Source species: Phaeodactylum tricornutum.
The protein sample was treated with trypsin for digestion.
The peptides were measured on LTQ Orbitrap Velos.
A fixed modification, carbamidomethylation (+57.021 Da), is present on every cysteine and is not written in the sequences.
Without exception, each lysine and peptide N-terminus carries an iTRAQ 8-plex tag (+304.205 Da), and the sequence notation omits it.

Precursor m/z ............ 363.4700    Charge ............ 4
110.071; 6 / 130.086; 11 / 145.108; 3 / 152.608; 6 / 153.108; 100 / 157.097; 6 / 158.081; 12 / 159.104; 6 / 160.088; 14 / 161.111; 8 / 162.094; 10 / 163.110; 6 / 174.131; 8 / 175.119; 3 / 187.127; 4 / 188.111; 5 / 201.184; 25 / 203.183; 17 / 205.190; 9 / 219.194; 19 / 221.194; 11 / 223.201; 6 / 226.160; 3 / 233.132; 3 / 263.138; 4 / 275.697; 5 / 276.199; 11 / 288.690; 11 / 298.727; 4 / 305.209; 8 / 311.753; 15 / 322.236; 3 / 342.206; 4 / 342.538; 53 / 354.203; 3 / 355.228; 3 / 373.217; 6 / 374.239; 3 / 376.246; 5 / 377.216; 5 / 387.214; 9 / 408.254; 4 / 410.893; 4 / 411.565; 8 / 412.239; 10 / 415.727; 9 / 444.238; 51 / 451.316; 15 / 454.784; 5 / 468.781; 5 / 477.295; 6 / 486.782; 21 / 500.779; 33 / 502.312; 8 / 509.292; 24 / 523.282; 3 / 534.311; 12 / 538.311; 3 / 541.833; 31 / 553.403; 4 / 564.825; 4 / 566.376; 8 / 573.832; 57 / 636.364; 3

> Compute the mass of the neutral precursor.
Subtract 1.00728 from the m/z and multiply the result by 4: 1449.851 Da.

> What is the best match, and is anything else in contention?
AM[Oxidation]IHGGLK
Estimated confidence: 99%

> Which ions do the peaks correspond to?
b6++ 444.238, b7++ 500.779, y1+ 451.316, b5++ 415.727, b4++ 387.214, tag ion 305.209, imm(H) 110.071, b1+ 376.246, y5++ 408.254, y7++ 538.311, b3+ 636.364, y1++ 226.160, b2+ 523.282

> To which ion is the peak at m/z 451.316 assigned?
It is y1+ at m/z 451.316: the last residue (K), charge 1+.